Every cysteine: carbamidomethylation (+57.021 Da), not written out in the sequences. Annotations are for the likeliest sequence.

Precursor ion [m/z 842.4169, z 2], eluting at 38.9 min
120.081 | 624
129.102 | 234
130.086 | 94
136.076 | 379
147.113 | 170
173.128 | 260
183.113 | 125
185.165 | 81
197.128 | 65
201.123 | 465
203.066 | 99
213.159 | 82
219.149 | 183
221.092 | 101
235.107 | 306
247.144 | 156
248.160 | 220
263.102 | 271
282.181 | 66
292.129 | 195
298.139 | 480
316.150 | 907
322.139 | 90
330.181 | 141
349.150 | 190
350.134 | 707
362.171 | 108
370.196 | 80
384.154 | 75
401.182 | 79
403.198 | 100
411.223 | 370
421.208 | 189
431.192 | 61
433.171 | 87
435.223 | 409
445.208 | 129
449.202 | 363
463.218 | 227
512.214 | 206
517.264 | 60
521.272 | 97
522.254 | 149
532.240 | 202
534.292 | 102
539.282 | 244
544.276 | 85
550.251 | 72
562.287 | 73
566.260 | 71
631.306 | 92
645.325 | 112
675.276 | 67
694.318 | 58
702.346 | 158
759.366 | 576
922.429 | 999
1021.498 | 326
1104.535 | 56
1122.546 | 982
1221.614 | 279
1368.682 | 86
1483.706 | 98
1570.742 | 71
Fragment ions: 147.113: y1, 248.160: y2, 411.223: y3, 539.282: y4, 702.346: y5, 759.366: y6, 922.429: y7, 1021.498: y8, 1122.546: y9, 1221.614: y10, 1368.682: y11, 1483.706: y12, 1570.742: y13, 201.123: b2, 316.150: b3, 463.218: b4, 562.287: b5, 129.102: y1-H2O, 130.086: y1-NH3, 521.272: y4-H2O, 522.254: y4-NH3, 1104.535: y9-H2O, 183.113: b2-H2O, 298.139: b3-H2O, 445.208: b4-H2O, 544.276: b5-H2O, 645.325: b6-H2O, 173.128: a2, 435.223: a4, 534.292: a5, 203.066: internal-SD, 219.149: internal-FV-CO, 221.092: internal-YG, 235.107: internal-DF-CO, 247.144: internal-FV, 263.102: internal-DF, 292.129: internal-YQ, 349.150: internal-GYQ, 350.134: internal-SDF, 362.171: internal-DFV, 384.154: internal-YGY, 421.208: internal-TVYG, 449.202: internal-SDFV, 512.214: internal-YGYQ, 120.081: immonium F, 136.076: immonium Y
Candidate: ISDFVTVYGYQYTK - 99%
Mods: none | Chemical formula: C80H114N16O24 | Protein match: Uncharacterized protein (RIL182_02464, C7GH51) | Observed mass: 1682.819 Da | Order taken from the database: none

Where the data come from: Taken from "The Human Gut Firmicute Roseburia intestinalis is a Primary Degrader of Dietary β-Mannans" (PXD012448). The sample analysed here came from Roseburia intestinalis L1-82. Recorded for this sample: strain: L1-82; genome: PRJNA30005; medium: YCFA with 0.5% glucose; time: mid-exponential phase. Protein digestion was performed with trypsin. Instrument used: Q Exactive. Fragmentation used: HCD.